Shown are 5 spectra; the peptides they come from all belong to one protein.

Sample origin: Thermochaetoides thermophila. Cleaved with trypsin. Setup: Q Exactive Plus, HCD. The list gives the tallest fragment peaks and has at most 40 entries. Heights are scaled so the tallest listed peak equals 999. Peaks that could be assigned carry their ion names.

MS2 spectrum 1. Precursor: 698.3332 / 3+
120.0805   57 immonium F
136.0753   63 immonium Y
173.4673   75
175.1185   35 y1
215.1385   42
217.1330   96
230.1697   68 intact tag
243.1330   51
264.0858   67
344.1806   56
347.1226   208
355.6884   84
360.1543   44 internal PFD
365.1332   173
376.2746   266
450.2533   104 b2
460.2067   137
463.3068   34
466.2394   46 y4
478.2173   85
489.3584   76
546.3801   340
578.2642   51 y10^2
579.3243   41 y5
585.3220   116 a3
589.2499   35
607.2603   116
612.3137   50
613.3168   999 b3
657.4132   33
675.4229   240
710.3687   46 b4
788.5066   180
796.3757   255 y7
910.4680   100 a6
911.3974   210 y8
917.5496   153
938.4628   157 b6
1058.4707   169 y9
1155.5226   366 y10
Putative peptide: (+229.16)-YGYPPMPFDGC(+57.02)LFGSR [0.99]

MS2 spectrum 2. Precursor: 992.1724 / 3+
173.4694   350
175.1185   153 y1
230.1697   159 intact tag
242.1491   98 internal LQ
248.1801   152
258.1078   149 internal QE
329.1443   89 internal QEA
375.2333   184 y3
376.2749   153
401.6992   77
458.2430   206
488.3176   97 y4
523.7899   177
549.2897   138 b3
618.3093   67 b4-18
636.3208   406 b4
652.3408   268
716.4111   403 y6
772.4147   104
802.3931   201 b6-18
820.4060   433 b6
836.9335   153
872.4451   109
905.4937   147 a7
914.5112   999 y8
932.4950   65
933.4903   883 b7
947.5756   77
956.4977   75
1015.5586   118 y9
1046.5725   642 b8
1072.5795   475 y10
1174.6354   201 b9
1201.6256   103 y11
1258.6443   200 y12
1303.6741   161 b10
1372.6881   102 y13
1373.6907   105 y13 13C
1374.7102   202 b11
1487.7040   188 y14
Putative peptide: (+229.16)-TSMSPSLLQEAIDNGEGTPTPMLSIR [0.99]

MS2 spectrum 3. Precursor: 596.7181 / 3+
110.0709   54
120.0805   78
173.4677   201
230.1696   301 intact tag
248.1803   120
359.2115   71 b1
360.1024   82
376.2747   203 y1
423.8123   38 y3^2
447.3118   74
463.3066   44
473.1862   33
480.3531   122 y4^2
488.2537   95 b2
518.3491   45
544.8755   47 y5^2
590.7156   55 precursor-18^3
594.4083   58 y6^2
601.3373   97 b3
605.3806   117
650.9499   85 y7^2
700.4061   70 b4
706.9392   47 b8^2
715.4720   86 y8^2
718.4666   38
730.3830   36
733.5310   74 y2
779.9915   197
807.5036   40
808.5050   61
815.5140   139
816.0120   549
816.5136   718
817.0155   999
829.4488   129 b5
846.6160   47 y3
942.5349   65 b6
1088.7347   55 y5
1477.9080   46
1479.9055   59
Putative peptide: (+229.16)-EELVEIIK(+229.16)K(+229.16) [0.99]

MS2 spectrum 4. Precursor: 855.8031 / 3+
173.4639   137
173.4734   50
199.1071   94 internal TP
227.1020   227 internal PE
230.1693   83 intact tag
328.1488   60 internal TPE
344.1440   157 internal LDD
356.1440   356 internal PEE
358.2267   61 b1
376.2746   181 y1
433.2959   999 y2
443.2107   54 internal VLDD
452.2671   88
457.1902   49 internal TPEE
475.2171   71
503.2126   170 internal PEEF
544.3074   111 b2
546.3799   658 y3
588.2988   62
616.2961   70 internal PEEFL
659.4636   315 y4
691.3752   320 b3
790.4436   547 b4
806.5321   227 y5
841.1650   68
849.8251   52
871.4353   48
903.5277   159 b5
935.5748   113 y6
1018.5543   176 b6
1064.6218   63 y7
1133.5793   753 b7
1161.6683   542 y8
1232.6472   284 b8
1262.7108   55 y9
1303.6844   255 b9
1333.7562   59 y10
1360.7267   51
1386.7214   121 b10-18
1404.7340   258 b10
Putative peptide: (+229.16)-QWFVLDDVATPEEFLLGK(+229.16) [0.99]

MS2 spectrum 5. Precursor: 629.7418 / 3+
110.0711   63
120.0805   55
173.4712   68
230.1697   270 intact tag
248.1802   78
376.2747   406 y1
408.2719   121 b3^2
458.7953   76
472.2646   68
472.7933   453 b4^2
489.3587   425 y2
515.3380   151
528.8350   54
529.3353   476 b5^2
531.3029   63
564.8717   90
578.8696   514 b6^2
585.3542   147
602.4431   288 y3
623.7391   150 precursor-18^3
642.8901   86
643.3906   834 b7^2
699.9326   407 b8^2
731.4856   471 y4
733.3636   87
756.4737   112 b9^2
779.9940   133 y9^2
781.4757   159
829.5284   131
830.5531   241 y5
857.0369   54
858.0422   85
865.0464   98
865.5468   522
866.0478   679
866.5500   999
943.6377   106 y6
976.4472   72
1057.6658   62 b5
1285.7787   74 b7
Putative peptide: (+229.16)-VK(+229.16)EELVEIIK(+229.16) [0.99]

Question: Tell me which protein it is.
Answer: Fatty acid synthase subunit beta (CTHT_0037750, G0S867, Chaetomium thermophilum).